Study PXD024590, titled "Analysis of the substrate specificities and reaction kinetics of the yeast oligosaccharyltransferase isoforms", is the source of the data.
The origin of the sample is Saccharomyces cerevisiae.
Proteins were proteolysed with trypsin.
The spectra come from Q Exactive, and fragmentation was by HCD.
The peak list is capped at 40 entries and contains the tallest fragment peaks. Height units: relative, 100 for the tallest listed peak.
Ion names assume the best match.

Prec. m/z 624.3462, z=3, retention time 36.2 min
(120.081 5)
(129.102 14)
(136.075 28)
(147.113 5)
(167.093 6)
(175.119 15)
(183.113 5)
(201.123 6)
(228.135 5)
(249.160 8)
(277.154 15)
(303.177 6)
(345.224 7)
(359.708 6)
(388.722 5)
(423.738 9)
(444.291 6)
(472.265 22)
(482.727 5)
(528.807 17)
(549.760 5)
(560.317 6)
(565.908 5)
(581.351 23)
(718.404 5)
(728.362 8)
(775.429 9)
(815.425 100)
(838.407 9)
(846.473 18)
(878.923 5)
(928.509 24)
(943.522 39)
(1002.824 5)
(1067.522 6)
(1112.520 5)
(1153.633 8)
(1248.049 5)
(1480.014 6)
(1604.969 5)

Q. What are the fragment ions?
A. y1 = 175.119, y3 = 345.224, y4 = 444.291, y5 = 581.351, y6 = 718.404, y6 2+ = 359.708, y7 = 775.429, y8 = 846.473, y8 2+ = 423.738, y9 = 943.522, y9 2+ = 472.265, y10 2+ = 528.807, b7 = 815.425, b8 = 928.509, int SL-H2O = 183.113, int SL = 201.123

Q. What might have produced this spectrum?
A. TRLESLDIPAGHHVAVR
P(correct): 99%
Close rivals: none found

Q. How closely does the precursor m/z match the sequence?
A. Since the calculated m/z is 624.3464, the error works out to -0.3 ppm.

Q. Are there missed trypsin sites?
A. 1 left uncut: after R2.